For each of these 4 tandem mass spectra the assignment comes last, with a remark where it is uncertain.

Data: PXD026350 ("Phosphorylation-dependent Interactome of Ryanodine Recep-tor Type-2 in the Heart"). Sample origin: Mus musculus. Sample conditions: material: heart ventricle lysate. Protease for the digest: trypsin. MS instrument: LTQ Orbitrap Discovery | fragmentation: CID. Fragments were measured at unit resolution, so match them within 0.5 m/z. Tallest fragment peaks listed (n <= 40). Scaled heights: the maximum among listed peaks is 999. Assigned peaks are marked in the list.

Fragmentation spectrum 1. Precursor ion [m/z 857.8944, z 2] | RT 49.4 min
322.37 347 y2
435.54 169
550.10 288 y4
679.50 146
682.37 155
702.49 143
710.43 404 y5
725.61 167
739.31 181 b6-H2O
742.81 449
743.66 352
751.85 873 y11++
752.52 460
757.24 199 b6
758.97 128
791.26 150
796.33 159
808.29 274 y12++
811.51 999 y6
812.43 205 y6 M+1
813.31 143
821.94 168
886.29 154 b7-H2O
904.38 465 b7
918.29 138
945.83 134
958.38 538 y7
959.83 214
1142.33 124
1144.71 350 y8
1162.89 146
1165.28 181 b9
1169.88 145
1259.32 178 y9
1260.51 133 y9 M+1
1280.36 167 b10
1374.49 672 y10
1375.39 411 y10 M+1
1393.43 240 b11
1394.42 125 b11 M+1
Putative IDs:
1) VLQDDE(cam)FTC(cam)DLFR (65%)
2) VLQDD(cam)EFTC(cam)DLFR (5%)
Localization is not certain.

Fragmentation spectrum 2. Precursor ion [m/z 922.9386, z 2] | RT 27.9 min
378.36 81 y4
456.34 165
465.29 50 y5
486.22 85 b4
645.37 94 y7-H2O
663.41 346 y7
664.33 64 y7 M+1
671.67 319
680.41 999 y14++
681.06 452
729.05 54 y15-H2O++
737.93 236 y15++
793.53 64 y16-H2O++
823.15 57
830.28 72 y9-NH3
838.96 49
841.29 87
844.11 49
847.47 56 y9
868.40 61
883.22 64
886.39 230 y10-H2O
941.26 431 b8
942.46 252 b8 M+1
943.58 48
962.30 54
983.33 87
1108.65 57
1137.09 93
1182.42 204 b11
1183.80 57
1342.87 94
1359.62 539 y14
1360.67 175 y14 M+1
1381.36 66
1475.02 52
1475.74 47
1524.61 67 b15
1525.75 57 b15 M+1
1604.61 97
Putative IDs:
1) (cam)-IAEDPSRDGPSPTSGSSK (35%)

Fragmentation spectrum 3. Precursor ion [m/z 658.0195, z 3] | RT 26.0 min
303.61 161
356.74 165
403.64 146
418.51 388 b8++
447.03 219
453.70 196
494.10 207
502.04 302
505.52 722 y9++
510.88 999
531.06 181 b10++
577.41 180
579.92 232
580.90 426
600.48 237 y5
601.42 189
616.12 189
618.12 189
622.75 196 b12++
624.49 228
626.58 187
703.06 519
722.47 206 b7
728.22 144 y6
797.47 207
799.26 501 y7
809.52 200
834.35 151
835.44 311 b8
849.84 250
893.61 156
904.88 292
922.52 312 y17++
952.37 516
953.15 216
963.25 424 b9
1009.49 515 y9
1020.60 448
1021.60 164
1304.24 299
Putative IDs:
1) KGQHAAEIQPLAQSH(cam)ATK (60%)
2) KGQHAAEIQPLAQSHATK(cam) (5%)
Localization is not certain.

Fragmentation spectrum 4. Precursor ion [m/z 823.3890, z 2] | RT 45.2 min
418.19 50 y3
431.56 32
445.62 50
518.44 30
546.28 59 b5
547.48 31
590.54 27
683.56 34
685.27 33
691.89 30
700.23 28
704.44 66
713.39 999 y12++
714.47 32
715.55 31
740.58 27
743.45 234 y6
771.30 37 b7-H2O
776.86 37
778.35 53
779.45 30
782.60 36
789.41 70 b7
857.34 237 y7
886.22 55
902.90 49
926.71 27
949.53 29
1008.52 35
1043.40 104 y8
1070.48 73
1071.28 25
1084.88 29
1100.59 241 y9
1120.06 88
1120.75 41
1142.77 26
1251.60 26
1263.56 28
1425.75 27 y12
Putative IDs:
1) GYPDIGWNPVEGE(cam)R (65%)
2) GYPDIGWNPVE(cam)GER (5%)
Localization is not certain.